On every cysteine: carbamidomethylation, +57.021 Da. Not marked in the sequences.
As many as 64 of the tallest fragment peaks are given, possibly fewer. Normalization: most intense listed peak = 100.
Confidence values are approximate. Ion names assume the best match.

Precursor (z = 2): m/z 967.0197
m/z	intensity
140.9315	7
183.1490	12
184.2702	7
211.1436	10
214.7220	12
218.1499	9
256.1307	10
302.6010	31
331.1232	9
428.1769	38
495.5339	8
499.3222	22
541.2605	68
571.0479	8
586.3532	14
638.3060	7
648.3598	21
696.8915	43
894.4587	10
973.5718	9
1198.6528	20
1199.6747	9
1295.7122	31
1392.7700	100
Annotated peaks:
218.1499: y2
499.3222: y5
586.3532: y6
1198.6528: y12
1295.7122: y13
648.3598: y13 2+
1392.7700: y14
696.8915: y14 2+
211.1436: b2
541.2605: b5
638.3060: b6
183.1490: a2
256.1307: int(SPA)
331.1232: int(SQD)
428.1769: int(PSQD)
Proposed peptides: {"LPSQDPPPETVSVSPALAK": "90%"}
Molecular formula: C86H141N21O29 | Calculated mass: 1932.0204 Da | Cleavages seen: 7 of 18 | Protein's organism: Aspergillus brasiliensis | Measured neutral mass: 1932.025 Da | Order taken from the database: L1-P2, S3-D5, P8-V13, P15-L17, A18-K19

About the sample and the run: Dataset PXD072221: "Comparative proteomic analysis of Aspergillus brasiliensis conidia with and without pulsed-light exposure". The sample is from Aspergillus brasiliensis CBS 101740. Conditions of this sample: strain: CBS 101740; material: conidia; treatment: untreated control; dose: 0 J/cm2. Digestion protease: trypsin. The peptides were measured on Q Exactive HF.